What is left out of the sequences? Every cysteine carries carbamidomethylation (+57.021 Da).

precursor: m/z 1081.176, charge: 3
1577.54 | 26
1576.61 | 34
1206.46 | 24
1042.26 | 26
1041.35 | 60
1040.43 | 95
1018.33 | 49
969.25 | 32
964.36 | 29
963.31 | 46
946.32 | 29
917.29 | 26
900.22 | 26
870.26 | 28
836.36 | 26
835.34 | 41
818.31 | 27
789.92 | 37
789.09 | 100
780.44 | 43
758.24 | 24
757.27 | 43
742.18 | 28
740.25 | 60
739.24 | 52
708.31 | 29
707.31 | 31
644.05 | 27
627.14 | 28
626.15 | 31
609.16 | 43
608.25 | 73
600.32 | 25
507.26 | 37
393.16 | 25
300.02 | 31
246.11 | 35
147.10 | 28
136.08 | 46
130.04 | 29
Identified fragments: 130.04 -> y(1)-17 | 136.08 -> imm(Y) | 147.10 -> y(1) | 246.11 -> y(2) | 393.16 -> y(3) | 507.26 -> y(4) | 608.25 -> y(5) | 626.15 -> b(6)-18 | 644.05 -> b(6) | 707.31 -> y(6) | 739.24 -> b(7)-18 | 740.25 -> b(7)-17 or y(13)(2+) | 757.27 -> b(7) | 758.24 -> b(7) iso1 | 789.09 -> y(14)(2+) | 818.31 -> y(7)-17 | 835.34 -> y(7) | 836.36 -> y(7) iso1 | 900.22 -> b(8)-17 | 917.29 -> b(8) | 946.32 -> y(8)-17 | 963.31 -> y(8) | 964.36 -> y(8) iso1 | 1018.33 -> b(19)(2+) | 1206.46 -> y(10) | 1576.61 -> y(14) | 1577.54 -> y(14) iso1
Proposed peptide: EASNQNICIGNTYSLPSDANEQQVTNFVK
Confidence in the match: confident
Formula: C136H213N39O51S; Theoretical neutral mass: 3240.4993 Da; Cleavages seen: 13 of 28; Source protein: G-protein coupled receptors family 3 profile domain-containing protein (A0A913XEA7); Protein's organism: Exaiptasia diaphana; Order taken from the database: E1-N6, I9-L15, P16-A19, N20-E21

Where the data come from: The specimen is from Exaiptasia diaphana. Sample details: material: host tissue fraction (symbionts removed). Digestion: trypsin. The fragmentation method was HCD, and the measurements were made on Orbitrap Fusion Lumos. Fragment tolerance: 0.5 m/z.